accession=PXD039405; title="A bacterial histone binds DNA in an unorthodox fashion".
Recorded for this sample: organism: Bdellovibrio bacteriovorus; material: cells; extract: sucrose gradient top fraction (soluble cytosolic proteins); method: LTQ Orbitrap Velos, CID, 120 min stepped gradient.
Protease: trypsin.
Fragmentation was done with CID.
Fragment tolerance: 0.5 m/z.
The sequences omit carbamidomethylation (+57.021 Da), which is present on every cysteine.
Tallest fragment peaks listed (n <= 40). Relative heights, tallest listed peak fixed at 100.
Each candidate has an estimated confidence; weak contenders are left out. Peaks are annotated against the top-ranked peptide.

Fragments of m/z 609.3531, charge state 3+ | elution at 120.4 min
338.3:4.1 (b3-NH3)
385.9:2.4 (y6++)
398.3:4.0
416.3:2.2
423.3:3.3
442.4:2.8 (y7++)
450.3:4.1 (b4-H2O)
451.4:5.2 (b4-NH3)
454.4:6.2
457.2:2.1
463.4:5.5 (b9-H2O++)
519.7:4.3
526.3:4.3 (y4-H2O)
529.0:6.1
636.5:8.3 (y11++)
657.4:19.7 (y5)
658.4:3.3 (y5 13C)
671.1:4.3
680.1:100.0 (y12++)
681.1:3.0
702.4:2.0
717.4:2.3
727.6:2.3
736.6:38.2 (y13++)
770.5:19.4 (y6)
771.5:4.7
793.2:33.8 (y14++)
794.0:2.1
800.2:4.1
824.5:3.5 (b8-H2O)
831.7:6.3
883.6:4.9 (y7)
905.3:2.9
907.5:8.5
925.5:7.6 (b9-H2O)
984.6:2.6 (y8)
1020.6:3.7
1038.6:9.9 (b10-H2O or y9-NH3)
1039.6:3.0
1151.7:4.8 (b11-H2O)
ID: QLLISDTATLILPYHK
Est. probability: 0.50
Alternatives: QLLISDTATIILPYHK (0.50)